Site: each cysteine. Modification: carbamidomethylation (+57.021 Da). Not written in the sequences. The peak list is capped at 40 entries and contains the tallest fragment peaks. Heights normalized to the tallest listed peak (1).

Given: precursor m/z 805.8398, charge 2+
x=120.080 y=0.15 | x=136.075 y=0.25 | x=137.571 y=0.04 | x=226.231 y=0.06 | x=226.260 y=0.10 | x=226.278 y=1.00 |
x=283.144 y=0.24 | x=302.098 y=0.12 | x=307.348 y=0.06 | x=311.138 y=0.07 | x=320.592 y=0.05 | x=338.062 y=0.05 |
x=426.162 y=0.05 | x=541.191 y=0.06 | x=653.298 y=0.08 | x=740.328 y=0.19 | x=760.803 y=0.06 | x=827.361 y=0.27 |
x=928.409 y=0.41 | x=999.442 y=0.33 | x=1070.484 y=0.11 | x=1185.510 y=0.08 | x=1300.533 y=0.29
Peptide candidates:
* YFDDAATSSGGGYSGR, 99%
Mods: none; Precursor mass error: +0.4 ppm; Share of listed intensity explained: 66%; Backbone bonds with an ion: 8 of 15; Species: Chlamydomonas reinhardtii; Neutral mass: 1609.665 Da; Order not fixed by the main ion series: Y1-F2, G10-R16
What each peak is:
653.298	y7
740.328	y8
827.361	y9
928.409	y10
999.442	y11
1070.484	y12
1185.510	y13
1300.533	y14
311.138	b2
426.162	b3
541.191	b4
283.144	a2
302.098	internal DDA
120.080	F immonium
136.075	Y immonium

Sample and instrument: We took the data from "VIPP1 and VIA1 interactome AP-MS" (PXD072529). Organisms in this study: Synechocystis sp. PCC 6803 and Chlamydomonas reinhardtii. Conditions of this sample: extract: co-immunoprecipitation eluate, in-gel trypsin digest. The proteins were cleaved with trypsin. Method used for fragmentation: HCD.